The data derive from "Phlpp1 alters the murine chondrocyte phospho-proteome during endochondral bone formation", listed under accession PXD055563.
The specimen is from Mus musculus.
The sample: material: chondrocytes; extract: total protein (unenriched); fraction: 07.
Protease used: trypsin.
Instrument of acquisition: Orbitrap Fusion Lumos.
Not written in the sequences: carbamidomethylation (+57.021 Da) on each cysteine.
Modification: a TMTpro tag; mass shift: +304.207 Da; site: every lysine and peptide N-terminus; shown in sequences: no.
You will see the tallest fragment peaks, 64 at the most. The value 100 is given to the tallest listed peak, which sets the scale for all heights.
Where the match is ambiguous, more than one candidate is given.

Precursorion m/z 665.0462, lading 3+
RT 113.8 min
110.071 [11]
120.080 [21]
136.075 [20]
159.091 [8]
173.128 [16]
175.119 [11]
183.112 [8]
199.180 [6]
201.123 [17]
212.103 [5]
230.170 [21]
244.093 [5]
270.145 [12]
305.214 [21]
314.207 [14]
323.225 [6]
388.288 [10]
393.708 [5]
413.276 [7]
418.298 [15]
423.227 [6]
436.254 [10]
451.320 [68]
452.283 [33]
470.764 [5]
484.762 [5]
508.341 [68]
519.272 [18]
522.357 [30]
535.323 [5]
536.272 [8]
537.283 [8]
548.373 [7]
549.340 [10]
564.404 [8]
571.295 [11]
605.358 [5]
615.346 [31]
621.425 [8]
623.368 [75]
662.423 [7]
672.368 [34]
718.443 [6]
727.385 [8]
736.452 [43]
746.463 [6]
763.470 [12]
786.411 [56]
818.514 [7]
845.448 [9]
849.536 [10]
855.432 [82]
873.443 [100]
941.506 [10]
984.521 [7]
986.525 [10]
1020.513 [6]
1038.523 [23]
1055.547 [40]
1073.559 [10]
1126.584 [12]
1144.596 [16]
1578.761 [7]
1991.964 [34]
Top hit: FYGNSLSALLDGK (0.99)
PTMs: only the fixed ones; Mass error: -0.5 ppm; Share of listed intensity explained: 67%; Cleavages seen: 12 of 12; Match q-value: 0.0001; Order not fixed by the main ion series: none
Peak assignments: {"120.080": "immonium F", "136.075": "immonium Y", "173.128": "internal SL-CO", "183.112": "internal SL-H2O", "201.123": "internal SL", "305.214": "tag ion", "451.320": "y1", "452.283": "b1", "508.341": "y2", "605.358": "y3-H2O", "615.346": "b2", "623.368": "y3", "672.368": "b3", "718.443": "y4-H2O", "736.452": "y4", "786.411": "b4", "845.448": "a5", "849.536": "y5", "855.432": "b5-H2O", "873.443": "b5", "986.525": "b6", "1055.547": "b7-H2O", "1073.559": "b7", "1126.584": "b8-H2O", "1144.596": "b8"}